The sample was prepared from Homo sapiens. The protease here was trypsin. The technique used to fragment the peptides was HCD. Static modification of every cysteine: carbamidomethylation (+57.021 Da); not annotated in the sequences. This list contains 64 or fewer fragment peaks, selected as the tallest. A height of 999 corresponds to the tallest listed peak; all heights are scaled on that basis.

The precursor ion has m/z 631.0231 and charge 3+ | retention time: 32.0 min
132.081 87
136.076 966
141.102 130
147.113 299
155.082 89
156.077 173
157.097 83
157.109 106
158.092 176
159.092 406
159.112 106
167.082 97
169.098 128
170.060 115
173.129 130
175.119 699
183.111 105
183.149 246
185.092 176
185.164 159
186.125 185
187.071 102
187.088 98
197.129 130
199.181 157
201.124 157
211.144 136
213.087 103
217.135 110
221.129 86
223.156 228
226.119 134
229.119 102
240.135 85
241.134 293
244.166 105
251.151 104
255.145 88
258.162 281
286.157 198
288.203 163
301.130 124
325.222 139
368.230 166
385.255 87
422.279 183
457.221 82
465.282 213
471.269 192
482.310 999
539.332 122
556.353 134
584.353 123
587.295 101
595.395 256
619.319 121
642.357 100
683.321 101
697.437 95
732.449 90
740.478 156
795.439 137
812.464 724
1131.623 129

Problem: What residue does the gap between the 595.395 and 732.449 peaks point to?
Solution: The distance between the peaks is 137.054, which fits the residue mass of histidine (H), 137.059.

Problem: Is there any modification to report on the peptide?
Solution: No, none to report.

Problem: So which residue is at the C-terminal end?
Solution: The residue is arginine (R).

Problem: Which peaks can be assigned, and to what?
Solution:
175.119 y1+
288.203 y2+
385.255 y3+
482.310 y4+
595.395 y5+
732.449 y6+
471.269 b4+
584.353 b5+
697.437 b6+
812.464 b7+
157.109 y1-H2O+
158.092 y1-NH3+
368.230 y3-NH3+
465.282 y4-NH3+
795.439 b7-NH3+
157.097 internal PS-CO
167.082 internal PS-H2O
173.129 internal VT-CO
183.111 internal VT-H2O
183.149 internal IP-CO
185.092 internal PS
201.124 internal VT
211.144 internal IP
213.087 internal DP
223.156 internal HI-CO
229.119 internal LD
251.151 internal HI
301.130 internal YH
136.076 immonium Y

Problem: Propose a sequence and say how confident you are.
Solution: RVTNILDPSYHIPPLR (confident, 99%)

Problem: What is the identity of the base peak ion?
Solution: m/z 482.310 = y4+; the last 4 residues (PPLR), charge 1+.

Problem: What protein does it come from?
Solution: Transmembrane 7 superfamily member 3 (TM7SF3, Q9NS93), residues 527 to 542.

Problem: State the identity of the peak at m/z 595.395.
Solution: m/z 595.395 is due to y5+, that is, the last 5 residues (IPPLR), charge 1+.

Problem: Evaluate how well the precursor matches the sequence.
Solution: Calculated m/z 631.0231 implies an error of -0.1 ppm.